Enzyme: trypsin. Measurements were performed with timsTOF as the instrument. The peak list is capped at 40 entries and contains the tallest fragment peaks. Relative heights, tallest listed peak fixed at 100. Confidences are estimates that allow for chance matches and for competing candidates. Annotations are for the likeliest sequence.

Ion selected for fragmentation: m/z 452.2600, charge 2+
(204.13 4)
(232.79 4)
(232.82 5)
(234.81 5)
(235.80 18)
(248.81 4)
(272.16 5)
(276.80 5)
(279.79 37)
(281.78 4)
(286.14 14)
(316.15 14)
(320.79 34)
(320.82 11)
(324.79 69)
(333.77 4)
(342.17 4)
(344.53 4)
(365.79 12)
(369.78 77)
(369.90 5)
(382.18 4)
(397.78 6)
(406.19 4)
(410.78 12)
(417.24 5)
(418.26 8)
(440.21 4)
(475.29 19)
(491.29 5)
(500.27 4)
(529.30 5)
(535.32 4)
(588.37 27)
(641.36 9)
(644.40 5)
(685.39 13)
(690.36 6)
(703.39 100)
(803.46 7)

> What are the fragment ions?
204.13: y2
272.16: int(GLT)
286.14: int(DLG)
316.15: b3
418.26: y4
475.29: y5
588.37: y6
685.39: y7-H2O
703.39: y7

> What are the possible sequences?
TVDLGLTGK
Probability correct: 99%

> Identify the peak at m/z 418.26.
The peak at m/z 418.26 is assigned to y4, which represents the last 4 residues (LTGK), charge 1+.